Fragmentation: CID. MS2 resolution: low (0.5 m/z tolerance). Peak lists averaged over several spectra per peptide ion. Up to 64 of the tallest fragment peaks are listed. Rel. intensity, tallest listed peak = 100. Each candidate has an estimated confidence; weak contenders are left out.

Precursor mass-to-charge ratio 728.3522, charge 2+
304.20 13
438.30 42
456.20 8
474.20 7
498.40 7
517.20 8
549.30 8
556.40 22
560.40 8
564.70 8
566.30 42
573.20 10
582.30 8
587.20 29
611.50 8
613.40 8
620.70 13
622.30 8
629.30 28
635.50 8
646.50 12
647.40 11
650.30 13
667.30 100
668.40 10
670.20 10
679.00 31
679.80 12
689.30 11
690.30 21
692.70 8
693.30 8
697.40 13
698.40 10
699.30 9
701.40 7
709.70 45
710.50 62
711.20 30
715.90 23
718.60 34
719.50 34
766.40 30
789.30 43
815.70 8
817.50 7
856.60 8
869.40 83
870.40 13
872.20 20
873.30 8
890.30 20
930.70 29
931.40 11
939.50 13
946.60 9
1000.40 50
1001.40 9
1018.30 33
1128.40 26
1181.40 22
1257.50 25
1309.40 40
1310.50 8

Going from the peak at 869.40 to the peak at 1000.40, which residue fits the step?
The distance between the peaks is 131.00, which fits the residue mass of methionine (M), 131.04.

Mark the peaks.
| m/z | ion |
|---|---|
| 438.30 | y(3) |
| 456.20 | b(4) |
| 549.30 | y(4)-NH3 |
| 564.70 | y(9)++ |
| 566.30 | y(4) |
| 587.20 | b(5) |
| 629.30 | y(10)++ |
| 650.30 | y(5)-NH3 |
| 667.30 | y(5) |
| 668.40 | y(5) 13C |
| 679.00 | y(11)++ |
| 690.30 | b(6) |
| 766.40 | y(6) |
| 789.30 | b(7) |
| 869.40 | y(7) |
| 870.40 | y(7) 13C |
| 872.20 | b(8)-H2O |
| 890.30 | b(8) |
| 1000.40 | y(8) |
| 1018.30 | b(9) |
| 1128.40 | y(9) |
| 1181.40 | b(10) |
| 1257.50 | y(10) |
| 1309.40 | b(11) |
| 1310.50 | b(11) 13C |

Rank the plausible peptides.
VVEQMCVTQYQK
Assignment confidence: 99%
Alternative assignments: nothing close